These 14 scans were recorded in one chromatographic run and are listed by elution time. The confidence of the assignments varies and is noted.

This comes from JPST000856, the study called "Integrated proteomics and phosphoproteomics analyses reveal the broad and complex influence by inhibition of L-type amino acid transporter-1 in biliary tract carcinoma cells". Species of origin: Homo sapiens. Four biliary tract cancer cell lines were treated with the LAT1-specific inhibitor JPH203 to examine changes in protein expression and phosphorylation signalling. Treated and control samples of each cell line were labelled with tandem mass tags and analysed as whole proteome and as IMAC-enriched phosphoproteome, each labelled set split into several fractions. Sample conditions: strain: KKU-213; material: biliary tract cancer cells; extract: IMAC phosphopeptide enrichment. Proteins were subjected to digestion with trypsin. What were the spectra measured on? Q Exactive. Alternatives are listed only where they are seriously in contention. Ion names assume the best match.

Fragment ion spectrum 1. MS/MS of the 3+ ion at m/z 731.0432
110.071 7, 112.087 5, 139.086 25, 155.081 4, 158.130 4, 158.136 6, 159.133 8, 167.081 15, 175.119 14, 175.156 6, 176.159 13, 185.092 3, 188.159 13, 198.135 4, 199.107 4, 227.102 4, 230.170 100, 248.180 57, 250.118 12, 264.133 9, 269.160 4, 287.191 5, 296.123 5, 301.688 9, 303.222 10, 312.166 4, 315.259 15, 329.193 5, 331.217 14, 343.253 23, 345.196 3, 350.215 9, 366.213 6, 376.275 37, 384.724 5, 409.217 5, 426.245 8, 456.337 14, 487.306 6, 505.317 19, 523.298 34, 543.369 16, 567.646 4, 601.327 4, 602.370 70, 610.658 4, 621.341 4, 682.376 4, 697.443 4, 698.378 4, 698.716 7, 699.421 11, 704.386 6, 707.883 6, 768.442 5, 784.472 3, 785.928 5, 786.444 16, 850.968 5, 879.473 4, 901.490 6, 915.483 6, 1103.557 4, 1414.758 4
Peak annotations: 230.170 is tag ion, 523.298 is y5, 343.253 is b1, 543.369 is b3, 315.259 is a1, 456.337 is b2, 175.119 is y1, 426.245 is y4, 329.193 is y3, 112.087 is R-NH3 immonium, 409.217 is y4-NH3, 697.443 is b5, 312.166 is y3-NH3, 784.472 is b6
Possible identities:
1) (tmt)-IISPGSSTPSSTRS(ph)PPPGR at M+1 [about even, 55%]
2) (tmt)-IISPGSSTPSS(ph)TRSPPPGR at M+1 [less likely, 10%]
3) (tmt)-IISPGSS(ph)TPSSTRSPPPGR at M+1 [less likely, 10%]
4) (tmt)-IISPGSST(ph)PSSTRSPPPGR at M+1 [less likely, 5%]
The peaks do not settle the modification site.

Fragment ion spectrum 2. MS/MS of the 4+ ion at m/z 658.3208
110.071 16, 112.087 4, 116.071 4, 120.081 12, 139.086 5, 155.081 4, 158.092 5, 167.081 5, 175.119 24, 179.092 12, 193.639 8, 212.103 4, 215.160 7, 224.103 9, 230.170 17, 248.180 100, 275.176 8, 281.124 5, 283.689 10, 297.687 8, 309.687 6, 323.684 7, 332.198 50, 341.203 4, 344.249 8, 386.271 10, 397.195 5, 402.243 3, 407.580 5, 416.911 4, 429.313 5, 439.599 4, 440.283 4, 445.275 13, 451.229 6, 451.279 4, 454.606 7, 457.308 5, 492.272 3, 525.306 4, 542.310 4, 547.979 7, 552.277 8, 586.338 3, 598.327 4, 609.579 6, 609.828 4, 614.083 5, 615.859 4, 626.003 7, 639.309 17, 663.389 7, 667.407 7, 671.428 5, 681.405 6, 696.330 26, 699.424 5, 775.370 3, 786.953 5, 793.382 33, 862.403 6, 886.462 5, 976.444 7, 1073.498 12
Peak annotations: none
Possible identities: unassigned

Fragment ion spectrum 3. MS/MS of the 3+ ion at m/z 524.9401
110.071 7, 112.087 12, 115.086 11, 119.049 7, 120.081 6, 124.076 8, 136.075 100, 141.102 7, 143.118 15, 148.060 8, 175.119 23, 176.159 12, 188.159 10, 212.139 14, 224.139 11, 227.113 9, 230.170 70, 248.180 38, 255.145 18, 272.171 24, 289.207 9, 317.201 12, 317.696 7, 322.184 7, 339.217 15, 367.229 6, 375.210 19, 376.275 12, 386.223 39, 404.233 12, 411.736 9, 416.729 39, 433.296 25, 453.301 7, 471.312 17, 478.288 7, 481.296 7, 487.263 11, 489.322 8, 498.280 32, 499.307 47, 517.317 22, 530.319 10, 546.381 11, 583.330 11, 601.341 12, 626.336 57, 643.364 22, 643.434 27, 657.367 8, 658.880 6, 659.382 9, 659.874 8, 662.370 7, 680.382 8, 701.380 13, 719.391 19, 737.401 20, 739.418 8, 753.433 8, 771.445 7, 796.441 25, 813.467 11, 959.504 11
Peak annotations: 136.075 is Y immonium, 230.170 is tag ion, 626.336 is y6-NH3, 499.307 is b3-H3PO4, 386.223 is b2-H3PO4, 498.280 is y4-NH3, 796.441 is y8-NH3, 272.171 is y2, 175.119 is y1, 643.364 is y6, 719.391 is b5-H3PO4, 255.145 is y2-NH3, 112.087 is R-NH3 immonium, 317.201 is b1, 959.504 is y9-NH3, 813.467 is y8, 289.207 is a1, 739.418 is y7-NH3, 322.184 is y6²⁺, 662.370 is b4-H3PO4
Possible identities:
1) (tmt)-SS(ph)LYGLGASRPR [highly likely, 95%]

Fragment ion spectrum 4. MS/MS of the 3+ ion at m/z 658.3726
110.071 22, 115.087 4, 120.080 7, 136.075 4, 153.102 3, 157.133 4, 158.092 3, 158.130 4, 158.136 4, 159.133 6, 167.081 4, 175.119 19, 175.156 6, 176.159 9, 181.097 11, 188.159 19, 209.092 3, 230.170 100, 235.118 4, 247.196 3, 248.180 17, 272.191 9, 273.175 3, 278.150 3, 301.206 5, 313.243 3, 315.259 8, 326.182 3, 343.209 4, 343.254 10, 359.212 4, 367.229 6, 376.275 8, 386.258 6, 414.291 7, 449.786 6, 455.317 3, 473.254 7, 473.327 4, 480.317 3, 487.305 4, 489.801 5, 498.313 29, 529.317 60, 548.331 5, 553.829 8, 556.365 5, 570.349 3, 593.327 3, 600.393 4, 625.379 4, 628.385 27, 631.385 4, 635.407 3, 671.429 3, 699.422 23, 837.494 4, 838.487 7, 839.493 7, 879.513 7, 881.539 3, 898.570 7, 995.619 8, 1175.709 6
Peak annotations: 230.170 is tag ion, 529.317 is b3, 498.313 is y7²⁺, 628.385 is b4, 699.422 is b5, 175.119 is y1, 343.254 is b1, 315.259 is a1, 995.619 is y7, 414.291 is b2, 879.513 is b7-H3PO4, 898.570 is y6, 449.786 is y6²⁺, 1175.709 is y9-H3PO4, 556.365 is int. PK(tmt)T, 489.801 is y7-NH3²⁺, 625.379 is precursor-H3PO4³⁺, 343.209 is y3, 600.393 is a4, 455.317 is int. PK(tmt), 158.092 is y1-NH3, 881.539 is y6-NH3, 326.182 is y3-NH3, 671.429 is a5
Possible identities:
1) (tmt)-LADVAPT(ph)PPK(tmt)TPAR at M+1 [almost certain, 99%]

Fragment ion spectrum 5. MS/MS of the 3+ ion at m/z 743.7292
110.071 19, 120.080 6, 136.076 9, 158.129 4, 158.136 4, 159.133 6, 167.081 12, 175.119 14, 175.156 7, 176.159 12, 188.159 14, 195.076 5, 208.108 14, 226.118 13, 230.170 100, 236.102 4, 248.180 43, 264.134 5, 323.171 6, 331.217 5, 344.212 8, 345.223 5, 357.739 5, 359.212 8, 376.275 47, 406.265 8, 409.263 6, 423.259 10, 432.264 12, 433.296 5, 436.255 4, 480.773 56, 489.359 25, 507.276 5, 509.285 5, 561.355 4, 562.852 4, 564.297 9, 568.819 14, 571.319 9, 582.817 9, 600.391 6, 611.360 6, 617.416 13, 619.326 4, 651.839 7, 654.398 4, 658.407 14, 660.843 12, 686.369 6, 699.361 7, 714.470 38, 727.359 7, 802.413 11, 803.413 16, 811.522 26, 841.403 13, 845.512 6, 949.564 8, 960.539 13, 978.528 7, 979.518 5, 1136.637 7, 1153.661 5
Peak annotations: 230.170 is tag ion, 480.773 is b4²⁺, 376.275 is y1, 714.470 is y4, 811.522 is y5, 489.359 is y2, 960.539 is b4, 617.416 is y3, 660.843 is b8-H3PO4²⁺, 423.259 is b3²⁺, 582.817 is b6²⁺, 359.212 is b1, 406.265 is y5²⁺, 978.528 is y6, 323.171 is int. PPQ, 845.512 is b3, 600.391 is y3-NH3, 120.080 is F immonium, 509.285 is b5²⁺, 357.739 is y4²⁺, 331.217 is a1, 436.255 is int. PPQI
Possible identities:
1) (tmt)-EK(tmt)EN(deam)GFSS(ph)PPQIK(tmt) [highly likely, 90%]

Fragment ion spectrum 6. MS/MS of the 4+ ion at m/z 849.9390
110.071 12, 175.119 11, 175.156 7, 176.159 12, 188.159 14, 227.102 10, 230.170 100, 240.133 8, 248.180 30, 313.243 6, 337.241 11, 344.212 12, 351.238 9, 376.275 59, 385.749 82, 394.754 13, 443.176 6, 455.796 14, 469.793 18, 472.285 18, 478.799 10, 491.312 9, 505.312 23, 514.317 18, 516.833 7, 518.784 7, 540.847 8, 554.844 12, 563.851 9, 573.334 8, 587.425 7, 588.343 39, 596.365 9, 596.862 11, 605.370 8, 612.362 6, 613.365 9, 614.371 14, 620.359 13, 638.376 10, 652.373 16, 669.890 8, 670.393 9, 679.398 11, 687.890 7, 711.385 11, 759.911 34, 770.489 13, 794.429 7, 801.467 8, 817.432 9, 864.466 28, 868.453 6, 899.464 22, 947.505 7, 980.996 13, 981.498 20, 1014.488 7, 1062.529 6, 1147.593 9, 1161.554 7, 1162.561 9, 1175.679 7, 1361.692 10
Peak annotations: 230.170 is tag ion, 385.749 is b3-H3PO4²⁺, 376.275 is y1, 759.911 is y9²⁺, 505.312 is b6-H3PO4²⁺, 899.464 is y6, 469.793 is b5-H3PO4²⁺, 620.359 is int. K(tmt)FD, 770.489 is b3-H3PO4, 344.212 is b1, 554.844 is b7-H3PO4²⁺, 711.385 is y4, 351.238 is b2²⁺, 670.393 is b9-H3PO4²⁺ 13C, 1162.561 is y8 13C, 605.370 is b8-H3PO4²⁺, 240.133 is int. PAA, 669.890 is b9-H3PO4²⁺, 1014.488 is y7, 518.784 is b5²⁺, 947.505 is b4-H2O, 794.429 is y5-H2O, 1161.554 is y8
Possible identities:
1) (tmt)-NK(tmt)S(ph)PAAVTEPETNK(tmt)FDSTGYDK(tmt) at M+1 [almost certain, 99%]

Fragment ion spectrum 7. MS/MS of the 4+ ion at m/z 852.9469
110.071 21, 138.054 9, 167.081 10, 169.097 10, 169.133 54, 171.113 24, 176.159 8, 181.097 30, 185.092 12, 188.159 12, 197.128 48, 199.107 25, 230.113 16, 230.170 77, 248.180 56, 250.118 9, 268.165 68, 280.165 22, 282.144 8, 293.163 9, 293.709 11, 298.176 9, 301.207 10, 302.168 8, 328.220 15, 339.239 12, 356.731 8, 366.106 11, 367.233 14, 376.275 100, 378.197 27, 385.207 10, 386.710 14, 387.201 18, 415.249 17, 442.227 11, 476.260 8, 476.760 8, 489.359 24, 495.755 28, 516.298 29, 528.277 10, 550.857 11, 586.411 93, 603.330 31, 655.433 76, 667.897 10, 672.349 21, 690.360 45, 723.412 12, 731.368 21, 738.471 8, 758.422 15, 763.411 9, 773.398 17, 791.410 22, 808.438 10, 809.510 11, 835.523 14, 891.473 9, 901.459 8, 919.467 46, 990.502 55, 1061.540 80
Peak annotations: 376.275 is y1, 586.411 is y3, 1061.540 is b9, 230.170 is tag ion, 655.433 is y4-H3PO4, 268.165 is int. APV, 990.502 is b8, 169.133 is int. PV-CO, 197.128 is int. PV, 919.467 is b7, 690.360 is b5, 603.330 is b4, 181.097 is int. TP-H2O, 516.298 is b3, 199.107 is int. TP, 171.113 is int. VA, 489.359 is y2, 280.165 is int. PTV-H2O, 791.410 is b6, 672.349 is b5-H2O, 773.398 is b6-H2O, 415.249 is b2, 230.113 is int. TQ, 328.220 is y4-H3PO4²⁺, 367.233 is int. PVAV, 293.709 is y3²⁺, 366.106 is int. PTS(ph), 301.207 is b1, 169.097 is int. AP, 385.207 is int. PTVS, 891.473 is a7, 763.411 is a6, 298.176 is int. PTV, 476.760 is y6²⁺ 13C, 476.260 is y6²⁺, 901.459 is b7-H2O, 302.168 is int. VTT
Possible identities:
1) (tmt)-ANTSSTQAAPVAVTTPTVSSGQATPTS(ph)PIK(tmt) [highly likely, 90%]

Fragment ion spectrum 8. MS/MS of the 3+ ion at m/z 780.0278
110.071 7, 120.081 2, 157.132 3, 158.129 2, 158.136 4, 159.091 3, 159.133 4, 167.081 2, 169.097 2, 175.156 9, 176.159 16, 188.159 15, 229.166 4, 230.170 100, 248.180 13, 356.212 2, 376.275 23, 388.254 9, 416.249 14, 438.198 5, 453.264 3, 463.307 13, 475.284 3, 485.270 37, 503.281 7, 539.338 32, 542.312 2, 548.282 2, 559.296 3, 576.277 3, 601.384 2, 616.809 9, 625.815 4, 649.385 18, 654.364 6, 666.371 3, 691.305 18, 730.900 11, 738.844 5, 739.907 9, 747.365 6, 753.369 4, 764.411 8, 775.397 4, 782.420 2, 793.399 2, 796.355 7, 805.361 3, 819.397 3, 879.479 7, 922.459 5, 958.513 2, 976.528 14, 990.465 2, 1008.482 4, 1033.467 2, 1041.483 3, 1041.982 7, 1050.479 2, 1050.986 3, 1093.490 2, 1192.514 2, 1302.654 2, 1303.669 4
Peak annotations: 230.170 is tag ion, 376.275 is y1, 649.385 is y3, 691.305 is b3, 416.249 is b1, 463.307 is y2, 616.809 is b6-H3PO4²⁺, 388.254 is a1, 764.411 is y4, 796.355 is b9-H3PO4²⁺, 747.365 is precursor-H3PO4³⁺, 738.844 is b8-H3PO4²⁺, 1008.482 is y6, 775.397 is y9-H3PO4²⁺, 576.277 is b2, 159.091 is W immonium, 559.296 is b5-H3PO4²⁺, 990.465 is y6-H2O, 548.282 is a2
Possible identities:
1) (tmt)-WC(cam)DK(tmt)S(ph)DEDDWSK(tmt) [almost certain, 99%]

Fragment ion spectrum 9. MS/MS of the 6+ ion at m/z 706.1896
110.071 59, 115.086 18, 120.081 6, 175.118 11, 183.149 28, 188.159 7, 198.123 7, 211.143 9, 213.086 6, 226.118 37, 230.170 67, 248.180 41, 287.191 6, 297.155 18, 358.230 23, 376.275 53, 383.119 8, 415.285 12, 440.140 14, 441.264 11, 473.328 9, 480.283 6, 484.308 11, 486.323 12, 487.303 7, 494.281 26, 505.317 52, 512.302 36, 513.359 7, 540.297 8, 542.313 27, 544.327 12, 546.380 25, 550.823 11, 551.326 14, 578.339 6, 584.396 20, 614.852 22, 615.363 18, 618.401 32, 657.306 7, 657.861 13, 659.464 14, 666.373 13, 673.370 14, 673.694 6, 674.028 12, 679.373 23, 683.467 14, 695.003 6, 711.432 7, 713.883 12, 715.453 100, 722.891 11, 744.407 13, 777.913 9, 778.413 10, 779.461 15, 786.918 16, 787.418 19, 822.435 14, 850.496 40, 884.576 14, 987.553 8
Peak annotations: 715.453 is y4, 230.170 is tag ion, 110.071 is H immonium, 376.275 is y1, 505.317 is y2, 850.496 is b8, 226.118 is int. PQ, 512.302 is b4, 618.401 is y3, 183.149 is int. PL-CO, 494.281 is b9²⁺, 679.373 is b12²⁺, 358.230 is y4²⁺, 614.852 is b11²⁺, 787.418 is b14²⁺ 13C, 297.155 is int. APQ, 615.363 is int. EGK(tmt)A, 786.918 is b14²⁺, 779.461 is b7, 673.370 is int. EEGK(tmt), 551.326 is b10²⁺ 13C, 822.435 is b15²⁺, 666.373 is b6, 486.323 is int. GK(tmt)A, 713.883 is b13-H2O²⁺, 415.285 is int. GK(tmt), 544.327 is int. EGK(tmt), 441.264 is b3, 722.891 is b13²⁺, 484.308 is a4, 550.823 is b10²⁺, 778.413 is b14-H2O²⁺ 13C, 777.913 is b14-H2O²⁺, 211.143 is int. PL, 987.553 is b9, 198.123 is int. PQ-CO, 487.303 is y2-H2O, 287.191 is b1
Possible identities:
1) (tmt)-GPGAPGLAHLQESQAGS(ph)DT(ph)DVEEGK(tmt)APQAVPLEK(tmt) at M+1 [more likely than not, 80%]
2) (tmt)-GPGAPGLAHLQES(ph)QAGS(ph)DTDVEEGK(tmt)APQAVPLEK(tmt) at M+1 [less likely, 5%]
3) (tmt)-GPGAPGLAHLQES(ph)QAGSDT(ph)DVEEGK(tmt)APQAVPLEK(tmt) at M+1 [less likely, 5%]
The peaks do not settle the modification site.

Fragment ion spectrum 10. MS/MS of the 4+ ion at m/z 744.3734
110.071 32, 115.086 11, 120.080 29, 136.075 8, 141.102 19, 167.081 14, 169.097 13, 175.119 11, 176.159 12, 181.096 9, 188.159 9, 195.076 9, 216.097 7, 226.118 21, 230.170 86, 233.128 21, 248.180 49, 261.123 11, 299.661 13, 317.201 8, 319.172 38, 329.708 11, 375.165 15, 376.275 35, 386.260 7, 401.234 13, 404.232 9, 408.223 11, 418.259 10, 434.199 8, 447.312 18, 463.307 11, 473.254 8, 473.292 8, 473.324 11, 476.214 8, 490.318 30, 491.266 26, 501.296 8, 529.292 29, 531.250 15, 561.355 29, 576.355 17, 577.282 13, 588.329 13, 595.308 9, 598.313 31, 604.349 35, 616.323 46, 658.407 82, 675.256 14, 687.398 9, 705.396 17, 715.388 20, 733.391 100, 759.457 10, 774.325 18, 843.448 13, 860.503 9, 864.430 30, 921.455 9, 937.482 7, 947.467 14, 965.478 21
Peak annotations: 733.391 is b5, 230.170 is tag ion, 658.407 is y4, 604.349 is b4, 376.275 is y1, 864.430 is b6, 490.318 is y2, 561.355 is y3, 491.266 is b3, 965.478 is b7, 715.388 is b5-H2O, 705.396 is a5, 576.355 is a4, 375.165 is int. PYN, 947.467 is b7-H2O, 329.708 is y4²⁺, 759.457 is y5, 404.232 is b2, 860.503 is y6, 473.254 is b3-H2O, 473.292 is y2-NH3, 136.075 is Y immonium, 476.214 is int. TPYN, 317.201 is b1, 937.482 is a7
Possible identities:
1) (tmt)-SSSLEMTPYNT(ph)PQLSPATTPANK(tmt) at M+1 [about even, 40%]
2) (tmt)-SSSLEMTPYNTPQLS(ph)PATTPANK(tmt) at M+1 [about even, 40%]
3) (tmt)-SSSLEMTPY(ph)NTPQLSPATTPANK(tmt) at M+1 [less likely, 10%]
The peaks do not settle the modification site.

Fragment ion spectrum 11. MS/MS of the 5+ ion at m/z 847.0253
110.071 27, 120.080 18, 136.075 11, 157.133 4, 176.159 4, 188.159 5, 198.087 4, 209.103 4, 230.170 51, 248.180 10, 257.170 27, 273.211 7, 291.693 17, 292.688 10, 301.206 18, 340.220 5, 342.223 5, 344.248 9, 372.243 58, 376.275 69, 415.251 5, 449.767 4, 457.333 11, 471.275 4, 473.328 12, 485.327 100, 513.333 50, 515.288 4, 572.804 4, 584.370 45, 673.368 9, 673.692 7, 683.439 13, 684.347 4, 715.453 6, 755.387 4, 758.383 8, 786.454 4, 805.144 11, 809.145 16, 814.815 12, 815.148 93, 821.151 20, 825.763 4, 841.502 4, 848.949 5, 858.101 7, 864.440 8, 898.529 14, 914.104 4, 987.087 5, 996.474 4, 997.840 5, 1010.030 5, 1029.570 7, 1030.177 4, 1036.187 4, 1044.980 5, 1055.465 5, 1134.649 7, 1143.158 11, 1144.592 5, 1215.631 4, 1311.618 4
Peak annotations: 485.327 is b3, 376.275 is y1, 372.243 is b2, 230.170 is tag ion, 513.333 is y2, 584.370 is y3, 257.170 is y2²⁺, 110.071 is H immonium, 301.206 is b1, 120.080 is F immonium, 898.529 is y7, 683.439 is y4, 457.333 is a3, 136.075 is Y immonium, 292.688 is y3²⁺, 344.248 is a2, 1029.570 is y8, 273.211 is a1, 1144.592 is y9, 342.223 is y4²⁺, 209.103 is int. AH, 572.804 is y9²⁺, 515.288 is y8²⁺, 449.767 is y7²⁺, 841.502 is y6, 1215.631 is y10
Possible identities:
1) (tmt)-AAIPPPVY(ph)EEQDRPRSPTGPSNSFLAN(deam)MGGTVAHK(tmt) [highly likely, 85%]

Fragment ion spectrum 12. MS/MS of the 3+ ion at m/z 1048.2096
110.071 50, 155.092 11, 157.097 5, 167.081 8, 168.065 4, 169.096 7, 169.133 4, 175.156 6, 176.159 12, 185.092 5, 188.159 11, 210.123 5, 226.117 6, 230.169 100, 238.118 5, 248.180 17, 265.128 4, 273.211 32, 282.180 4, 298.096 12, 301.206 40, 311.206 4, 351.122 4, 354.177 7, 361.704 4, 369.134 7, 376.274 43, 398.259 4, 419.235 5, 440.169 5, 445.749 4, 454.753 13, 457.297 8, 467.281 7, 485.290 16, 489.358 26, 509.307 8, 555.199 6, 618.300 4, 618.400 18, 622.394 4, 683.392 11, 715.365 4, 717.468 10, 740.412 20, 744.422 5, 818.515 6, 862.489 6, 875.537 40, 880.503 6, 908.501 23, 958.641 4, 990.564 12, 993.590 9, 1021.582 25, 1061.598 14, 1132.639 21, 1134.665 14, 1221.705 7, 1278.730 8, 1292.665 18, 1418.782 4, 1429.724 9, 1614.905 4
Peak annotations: 230.169 is tag ion, 110.071 is H immonium, 376.274 is y1, 875.537 is y6, 301.206 is b1, 273.211 is a1, 489.358 is y2, 1021.582 is b9, 908.501 is b8, 1132.639 is y9, 740.412 is b6, 1292.665 is y10, 618.400 is y3, 485.290 is b3, 1061.598 is y8, 1134.665 is b10, 298.096 is int. HC(cam), 990.564 is y7, 683.392 is b5, 717.468 is y4, 993.590 is a9, 1429.724 is y11, 457.297 is a3, 167.081 is int. PS-H2O, 1278.730 is b12, 169.096 is int. PA, 467.281 is b3-H2O, 1221.705 is b11, 369.134 is int. HC(cam)A, 818.515 is y5, 880.503 is a8, 226.117 is int. GPA, 185.092 is int. PS, 440.169 is int. HC(cam)AA, 157.097 is int. PS-CO, 282.180 is int. PAL, 1614.905 is b16-H3PO4, 398.259 is b2, 715.365 is y11²⁺, 1418.782 is b14-H3PO4
Possible identities:
1) (tmt)-APSPTGPALISGAS(ph)PVHC(cam)AADGTVELK(tmt) at M+1 [almost certain, 98%]

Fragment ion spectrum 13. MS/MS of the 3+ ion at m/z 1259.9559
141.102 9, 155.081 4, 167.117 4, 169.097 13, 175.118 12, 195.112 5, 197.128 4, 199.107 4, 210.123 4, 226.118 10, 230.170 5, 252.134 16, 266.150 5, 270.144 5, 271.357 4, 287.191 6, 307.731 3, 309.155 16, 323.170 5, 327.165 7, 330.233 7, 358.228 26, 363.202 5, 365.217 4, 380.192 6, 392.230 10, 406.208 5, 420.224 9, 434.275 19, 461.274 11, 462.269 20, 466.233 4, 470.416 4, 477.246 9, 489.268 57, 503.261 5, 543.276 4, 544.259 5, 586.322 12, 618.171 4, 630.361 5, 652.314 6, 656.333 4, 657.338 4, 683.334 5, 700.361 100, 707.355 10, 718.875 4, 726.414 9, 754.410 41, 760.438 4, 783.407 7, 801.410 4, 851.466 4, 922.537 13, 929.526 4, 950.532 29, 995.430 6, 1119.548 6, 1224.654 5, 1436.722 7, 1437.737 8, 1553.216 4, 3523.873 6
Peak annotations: 700.361 is y6, 489.268 is b3, 754.410 is b6, 950.532 is b8, 358.228 is b2, 462.269 is int. PPAPV, 252.134 is int. PPG, 922.537 is a8, 169.097 is int. PA, 586.322 is b4, 175.118 is y1, 461.274 is a3, 226.118 is int. PAG, 420.224 is int. PAPPG, 726.414 is a6, 141.102 is int. PA-CO, 1437.737 is y14-H3PO4 13C, 330.233 is a2, 1436.722 is y14-H3PO4, 327.165 is int. PAGT, 287.191 is b1, 683.334 is y6-NH3, 266.150 is int. PPA, 1224.654 is y12-H3PO4, 230.170 is tag ion, 195.112 is int. PP, 270.144 is int. TPA, 363.202 is int. PPAP, 323.170 is int. APPG, 801.410 is y7, 718.875 is y14-H3PO4²⁺, 155.081 is int. PG, 199.107 is int. TP, 851.466 is b7, 365.217 is int. PAPV, 197.128 is int. PV, 167.117 is int. PP-CO
Possible identities:
1) (tmt)-GAMPPAPVPAGTPAPPGPATMM(ox)PDGT(ph)LGLTPPTTER at M+1 [about even, 60%]
2) (tmt)-GAMPPAPVPAGTPAPPGPATMM(ox)PDGTLGLT(ph)PPTTER at M+1 [less likely, 20%]
The peaks do not settle the modification site.

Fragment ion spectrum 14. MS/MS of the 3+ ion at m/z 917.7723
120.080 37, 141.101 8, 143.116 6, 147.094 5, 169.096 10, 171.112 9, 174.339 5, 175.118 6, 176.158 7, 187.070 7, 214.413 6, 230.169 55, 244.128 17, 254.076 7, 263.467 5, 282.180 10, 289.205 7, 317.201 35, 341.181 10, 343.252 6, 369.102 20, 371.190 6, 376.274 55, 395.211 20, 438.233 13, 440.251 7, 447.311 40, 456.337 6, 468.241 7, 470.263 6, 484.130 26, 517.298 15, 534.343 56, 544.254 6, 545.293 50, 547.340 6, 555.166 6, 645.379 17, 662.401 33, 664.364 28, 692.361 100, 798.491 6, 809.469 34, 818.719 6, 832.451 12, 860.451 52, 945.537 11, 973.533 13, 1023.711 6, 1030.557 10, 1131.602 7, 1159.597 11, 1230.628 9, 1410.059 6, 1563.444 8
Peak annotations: 692.361 is b4, 534.343 is y3, 230.169 is tag ion, 376.274 is y1, 860.451 is b6, 545.293 is b3, 447.311 is y2, 120.080 is F immonium, 317.201 is b1, 809.469 is y5, 662.401 is y4, 664.364 is a4, 645.379 is y4-NH3, 517.298 is a3, 973.533 is b7, 832.451 is a6, 1159.597 is b9, 945.537 is a7, 1030.557 is b8, 282.180 is int. PAL, 169.096 is int. PA, 1230.628 is b10, 171.112 is int. LG, 141.101 is int. PA-CO, 1131.602 is a9, 187.070 is int. GE, 468.241 is int. PALGE, 289.205 is a1, 371.190 is int. ALGE, 544.254 is int. PMFPA, 143.116 is int. LG-CO
Possible identities:
1) (tmt)-SPMFPALGEASS(ph)DDDLFQSAK(tmt) [about even, 50%]
2) (tmt)-SPMFPALGEAS(ph)SDDDLFQSAK(tmt) [about even, 50%]
The peaks do not settle the modification site.